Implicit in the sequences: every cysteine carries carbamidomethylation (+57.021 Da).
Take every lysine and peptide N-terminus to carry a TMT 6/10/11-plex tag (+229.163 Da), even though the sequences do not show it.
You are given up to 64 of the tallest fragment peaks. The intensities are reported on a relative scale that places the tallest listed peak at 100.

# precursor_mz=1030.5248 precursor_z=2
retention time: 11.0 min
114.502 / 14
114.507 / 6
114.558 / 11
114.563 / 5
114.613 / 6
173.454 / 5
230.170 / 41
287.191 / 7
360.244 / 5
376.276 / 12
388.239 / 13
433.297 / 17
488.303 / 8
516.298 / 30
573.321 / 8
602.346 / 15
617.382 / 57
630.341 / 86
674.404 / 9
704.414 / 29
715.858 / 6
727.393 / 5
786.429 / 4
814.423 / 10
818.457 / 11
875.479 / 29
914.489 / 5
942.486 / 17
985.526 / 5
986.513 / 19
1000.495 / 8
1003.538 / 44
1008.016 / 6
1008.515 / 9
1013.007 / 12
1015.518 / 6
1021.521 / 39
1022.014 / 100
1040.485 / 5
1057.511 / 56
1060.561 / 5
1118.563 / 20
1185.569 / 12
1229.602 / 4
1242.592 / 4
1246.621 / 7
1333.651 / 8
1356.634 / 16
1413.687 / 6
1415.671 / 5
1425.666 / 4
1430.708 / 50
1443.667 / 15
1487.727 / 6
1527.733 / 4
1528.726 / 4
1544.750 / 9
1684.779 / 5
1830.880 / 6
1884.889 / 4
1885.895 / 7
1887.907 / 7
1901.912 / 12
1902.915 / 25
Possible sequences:
1) GTQNPSQDQGNSPSGK [near certain, 99%]
Calculated monoisotopic mass: 2059.0336 Da
Matched intensity: 83%
Bonds covered: 14 of 15
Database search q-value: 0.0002
Neutral mass: 2059.035 Da
Order not fixed by the main ion series: P13-S14
Matched peaks:
y1: 376.276
y2: 433.297
y4: 617.382
y5: 704.414
y6: 818.457
y7: 875.479
y8: 1003.538
y9: 1118.563
y10: 1246.621
y11: 1333.651
y12: 1430.708
y12^2: 715.858
y13: 1544.750
b1: 287.191
b2: 388.239
b3: 516.298
b4: 630.341
b5: 727.393
b6: 814.423
b7: 942.486
b8: 1057.511
b9: 1185.569
b10: 1242.592
b11: 1356.634
b12: 1443.667
b15: 1684.779
y8-H2O: 985.526
y8-NH3: 986.513
y10-NH3: 1229.602
y12-NH3: 1413.687
y13-NH3: 1527.733
b8-NH3: 1040.485
b12-H2O: 1425.666
a2: 360.244
a3: 488.303
a4: 602.346
a6: 786.429
a7: 914.489
a12: 1415.671
p-H2O^2: 1021.521
p-NH3^2: 1022.014
whole tag: 230.170
y13-NH3 13C: 1528.726

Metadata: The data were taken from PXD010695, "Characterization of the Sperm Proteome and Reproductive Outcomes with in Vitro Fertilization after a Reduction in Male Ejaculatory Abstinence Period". In terms of species, the sample is from Homo sapiens. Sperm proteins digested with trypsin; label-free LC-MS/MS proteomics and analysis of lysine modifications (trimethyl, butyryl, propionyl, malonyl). Conditions of this sample: material: sperm from semen; clinical group: normal. Proteins were cut into peptides with trypsin. These are HCD spectra acquired on Orbitrap Fusion.